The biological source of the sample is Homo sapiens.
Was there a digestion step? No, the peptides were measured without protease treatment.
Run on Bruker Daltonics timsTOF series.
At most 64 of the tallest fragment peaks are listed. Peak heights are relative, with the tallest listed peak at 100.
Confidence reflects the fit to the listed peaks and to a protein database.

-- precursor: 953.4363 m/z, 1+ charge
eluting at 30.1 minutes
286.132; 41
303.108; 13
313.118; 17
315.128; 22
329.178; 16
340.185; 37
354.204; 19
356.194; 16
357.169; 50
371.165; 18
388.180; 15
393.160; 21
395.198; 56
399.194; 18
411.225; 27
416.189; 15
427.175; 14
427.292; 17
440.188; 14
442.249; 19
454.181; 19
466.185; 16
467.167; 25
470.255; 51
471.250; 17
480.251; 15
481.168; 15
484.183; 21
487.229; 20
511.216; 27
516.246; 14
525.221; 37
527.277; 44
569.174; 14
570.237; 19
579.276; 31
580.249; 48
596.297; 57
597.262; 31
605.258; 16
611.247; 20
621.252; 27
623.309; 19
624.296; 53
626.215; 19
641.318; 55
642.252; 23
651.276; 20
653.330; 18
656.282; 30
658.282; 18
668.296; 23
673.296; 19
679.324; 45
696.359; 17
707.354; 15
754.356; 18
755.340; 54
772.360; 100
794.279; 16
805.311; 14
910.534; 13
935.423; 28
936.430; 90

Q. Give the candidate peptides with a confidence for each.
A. GEVALGNMY
Reliability: 0.99

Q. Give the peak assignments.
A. y2 313.118; y4 484.183; y5 597.262; y6 668.296; b3 286.132; b4 357.169; b5 470.255; b6 527.277; b7 641.318; b8 772.360; y4-NH3 467.167; y5-NH3 580.249; y6-NH3 651.276; b7-H2O 623.309; b7-NH3 624.296; b8-H2O 754.356; b8-NH3 755.340; a4 329.178; precursor-H2O 935.423; GNM internal 303.108; ALGN internal 356.194; LGNM internal 416.189; b5 M+1 471.250